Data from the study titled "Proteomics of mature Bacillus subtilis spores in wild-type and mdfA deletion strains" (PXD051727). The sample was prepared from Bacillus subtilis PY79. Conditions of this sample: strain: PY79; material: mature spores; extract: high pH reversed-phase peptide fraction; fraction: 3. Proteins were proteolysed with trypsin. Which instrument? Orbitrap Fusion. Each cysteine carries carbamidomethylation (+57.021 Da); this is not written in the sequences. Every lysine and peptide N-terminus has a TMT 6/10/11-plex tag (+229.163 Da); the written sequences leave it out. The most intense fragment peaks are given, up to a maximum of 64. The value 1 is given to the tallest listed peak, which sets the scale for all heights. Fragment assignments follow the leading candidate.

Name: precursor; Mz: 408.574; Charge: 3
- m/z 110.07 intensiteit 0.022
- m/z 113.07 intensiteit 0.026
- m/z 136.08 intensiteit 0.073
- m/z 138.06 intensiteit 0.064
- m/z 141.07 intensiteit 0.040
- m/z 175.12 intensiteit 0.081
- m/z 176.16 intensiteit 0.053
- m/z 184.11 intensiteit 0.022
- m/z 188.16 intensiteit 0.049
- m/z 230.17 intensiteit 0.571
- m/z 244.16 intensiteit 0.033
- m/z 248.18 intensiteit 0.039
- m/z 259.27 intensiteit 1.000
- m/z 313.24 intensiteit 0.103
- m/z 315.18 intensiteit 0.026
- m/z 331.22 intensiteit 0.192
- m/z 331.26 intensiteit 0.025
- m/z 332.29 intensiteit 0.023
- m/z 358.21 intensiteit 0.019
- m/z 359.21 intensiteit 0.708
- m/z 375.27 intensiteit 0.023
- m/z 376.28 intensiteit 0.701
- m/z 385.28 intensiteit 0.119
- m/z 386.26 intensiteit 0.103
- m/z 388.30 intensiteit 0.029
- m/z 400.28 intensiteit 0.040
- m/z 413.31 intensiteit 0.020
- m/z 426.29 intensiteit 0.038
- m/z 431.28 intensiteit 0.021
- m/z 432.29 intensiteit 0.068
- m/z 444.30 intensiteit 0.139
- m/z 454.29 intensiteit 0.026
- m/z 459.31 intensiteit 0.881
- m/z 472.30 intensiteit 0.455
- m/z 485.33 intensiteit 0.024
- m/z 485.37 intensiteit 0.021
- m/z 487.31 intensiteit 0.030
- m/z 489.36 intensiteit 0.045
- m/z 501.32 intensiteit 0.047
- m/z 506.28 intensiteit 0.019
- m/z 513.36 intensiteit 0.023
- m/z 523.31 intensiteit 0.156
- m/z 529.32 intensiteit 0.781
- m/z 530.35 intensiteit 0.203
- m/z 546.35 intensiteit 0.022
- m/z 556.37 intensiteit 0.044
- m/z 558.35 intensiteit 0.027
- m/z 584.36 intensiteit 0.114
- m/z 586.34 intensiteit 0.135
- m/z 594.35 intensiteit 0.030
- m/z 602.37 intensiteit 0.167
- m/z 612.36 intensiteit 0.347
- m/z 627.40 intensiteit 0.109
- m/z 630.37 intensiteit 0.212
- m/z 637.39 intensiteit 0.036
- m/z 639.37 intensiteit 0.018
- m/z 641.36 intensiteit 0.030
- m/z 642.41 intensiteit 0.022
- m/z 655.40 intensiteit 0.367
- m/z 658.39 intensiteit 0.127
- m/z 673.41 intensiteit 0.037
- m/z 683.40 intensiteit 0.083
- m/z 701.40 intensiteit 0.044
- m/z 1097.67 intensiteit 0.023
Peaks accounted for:
* 376.28 = y1 +K
* 523.31 = y2 +M(+15.99)
* 594.35 = y3 +A
* 359.21 = b1 +E
* 472.30 = b2 +L
* 529.32 = b3 +G
* 630.37 = b4 +T
* 701.40 = b5 +A
* 459.31 = y2-CH4SO
* 506.28 = y2-NH3
* 530.35 = y3-CH4SO
* 454.29 = b2-H2O
* 612.36 = b4-H2O
* 683.40 = b5-H2O
* 331.22 = a1
* 444.30 = a2
* 501.32 = a3
* 602.37 = a4
* 673.41 = a5
* 230.17 = cleaved tag
Proposed peptide: ELGTAM(+15.99)K (near certain)
Backbone bonds with an ion: 6 of 6
Protein match: Pyridoxal 5'-phosphate synthase subunit PdxS (pdxS, P37527)
Residues: 270-276
Observed mass: 1222.700 Da
Residues whose order the peaks leave open: none